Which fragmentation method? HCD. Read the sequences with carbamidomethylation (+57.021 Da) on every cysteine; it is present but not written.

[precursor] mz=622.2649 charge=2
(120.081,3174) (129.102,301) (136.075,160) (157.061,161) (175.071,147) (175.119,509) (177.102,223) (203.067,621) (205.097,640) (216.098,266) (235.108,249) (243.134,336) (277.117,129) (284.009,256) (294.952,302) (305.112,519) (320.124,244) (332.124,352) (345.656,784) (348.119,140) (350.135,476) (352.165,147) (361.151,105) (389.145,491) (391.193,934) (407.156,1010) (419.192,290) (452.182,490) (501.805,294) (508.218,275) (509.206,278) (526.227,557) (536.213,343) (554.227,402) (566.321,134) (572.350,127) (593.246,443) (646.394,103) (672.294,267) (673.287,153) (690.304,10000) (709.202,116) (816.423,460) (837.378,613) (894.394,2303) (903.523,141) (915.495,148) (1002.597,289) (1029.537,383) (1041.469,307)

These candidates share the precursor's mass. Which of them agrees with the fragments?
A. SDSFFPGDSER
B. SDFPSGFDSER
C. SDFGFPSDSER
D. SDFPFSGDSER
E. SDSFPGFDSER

SDFGFPSDSER (C). Matched b and y fragment ions: 4 for A, 6 for B, 13 for C, 6 for D and 4 for E.

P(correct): 0.99
Annotation: imm(F) at 120.081, a(2)+ at 175.071, y(1)+ at 175.119, FG-CO internal at 177.102, b(2)+ at 203.067, FG internal at 205.097, DFG internal at 320.124, b(3)-H2O+ at 332.124, y(6)++ at 345.656, b(3)+ at 350.135, FGF internal at 352.165, b(4)-H2O+ at 389.145, y(3)+ at 391.193, b(4)+ at 407.156, y(7)++ at 419.192, a(5)+ at 526.227, b(5)-H2O+ at 536.213, b(5)+ at 554.227, y(5)+ at 593.246, y(6)-H2O+ at 672.294, y(6)-NH3+ at 673.287, y(6)+ at 690.304, y(7)+ at 837.378, y(8)+ at 894.394, y(9)+ at 1041.469